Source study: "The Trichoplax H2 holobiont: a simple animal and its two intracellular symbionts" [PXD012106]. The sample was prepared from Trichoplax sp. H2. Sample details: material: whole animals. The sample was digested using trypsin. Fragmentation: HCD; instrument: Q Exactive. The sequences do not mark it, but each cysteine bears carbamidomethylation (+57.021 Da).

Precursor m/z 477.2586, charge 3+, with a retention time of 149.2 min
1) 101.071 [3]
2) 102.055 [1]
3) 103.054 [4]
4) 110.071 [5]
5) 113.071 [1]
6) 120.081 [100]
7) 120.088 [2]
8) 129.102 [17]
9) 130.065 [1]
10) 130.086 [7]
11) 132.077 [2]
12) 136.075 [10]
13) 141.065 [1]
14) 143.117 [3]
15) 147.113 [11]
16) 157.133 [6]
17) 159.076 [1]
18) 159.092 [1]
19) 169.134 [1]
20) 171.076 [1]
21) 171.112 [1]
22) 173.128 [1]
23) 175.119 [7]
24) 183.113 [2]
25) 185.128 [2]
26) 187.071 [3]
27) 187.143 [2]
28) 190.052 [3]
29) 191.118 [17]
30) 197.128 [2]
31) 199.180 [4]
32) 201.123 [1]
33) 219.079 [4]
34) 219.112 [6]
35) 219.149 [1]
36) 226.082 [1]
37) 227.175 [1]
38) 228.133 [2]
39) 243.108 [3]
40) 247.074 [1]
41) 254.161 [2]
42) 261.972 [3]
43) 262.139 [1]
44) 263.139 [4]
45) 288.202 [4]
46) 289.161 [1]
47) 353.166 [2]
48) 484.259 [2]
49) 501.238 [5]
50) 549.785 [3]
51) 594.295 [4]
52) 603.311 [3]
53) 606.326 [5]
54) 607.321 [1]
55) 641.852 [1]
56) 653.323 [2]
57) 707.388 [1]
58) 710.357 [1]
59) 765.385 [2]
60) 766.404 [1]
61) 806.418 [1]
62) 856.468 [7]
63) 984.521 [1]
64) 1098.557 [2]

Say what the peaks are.
101.071 -> immonium Q, 120.081 -> immonium F, 129.102 -> y1-H2O, 130.086 -> y1-NH3, 147.113 -> y1, 157.133 -> int(AL-CO), 185.128 -> int(AL), 191.118 -> a2, 219.112 -> b2, 228.133 -> int(LN), 243.108 -> int(NQ), 254.161 -> int(PR), 262.139 -> y2, 484.259 -> y8-NH3^2, 549.785 -> y9^2, 603.311 -> y5, 606.326 -> y10^2, 641.852 -> y11^2, 710.357 -> int(PRPPFD), 856.468 -> y7, 984.521 -> y8, 1098.557 -> y9

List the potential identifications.
- FALNQPRPPFDK, 99%